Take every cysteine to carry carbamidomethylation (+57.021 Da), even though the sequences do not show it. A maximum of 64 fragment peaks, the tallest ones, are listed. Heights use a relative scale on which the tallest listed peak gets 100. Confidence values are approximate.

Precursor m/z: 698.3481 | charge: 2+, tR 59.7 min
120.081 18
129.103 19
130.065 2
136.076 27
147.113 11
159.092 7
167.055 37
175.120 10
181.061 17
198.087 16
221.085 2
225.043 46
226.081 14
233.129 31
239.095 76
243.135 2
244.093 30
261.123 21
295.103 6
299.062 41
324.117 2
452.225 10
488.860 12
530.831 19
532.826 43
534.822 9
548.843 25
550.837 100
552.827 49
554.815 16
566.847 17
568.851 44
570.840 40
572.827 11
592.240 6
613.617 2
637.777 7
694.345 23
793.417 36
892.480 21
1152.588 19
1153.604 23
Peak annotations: y(7) at 793.417, b(2) at 244.093, immonium Y at 136.076, y(6) at 694.345, y(8) at 892.480, y(10) at 1152.588, b(2)-H2O at 226.081, y(1) at 175.120, y(4) at 452.225, b(3)-NH3 at 324.117
ID: QDPYVVLEYGGR (99%)
PTMs: none
Chemical formula: C63H94N16O20
Monoisotopic mass: 1394.6830 Da
Error: -1.0 ppm
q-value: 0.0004
Protein match: Uncharacterized protein AT4g34150 (At4g34150, O49490)
Organism: Arabidopsis thaliana
Order taken from the database: Q1-D2, P3-Y4, L7-E8, Y9-G11

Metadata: The analysed material came from Arabidopsis thaliana. The sample: strain: Col-0; material: roots; treatment: naphthyl acetic acid; dose: 5 µM; time: 3 days after treatment (17 days growth); medium: 0.3x Murashige and Skoog, 1% sucrose, liquid; extract: anti-GFP co-immunoprecipitation of crosslinked microsomes. Cleavage enzyme: trypsin. Instrument = Q Exactive.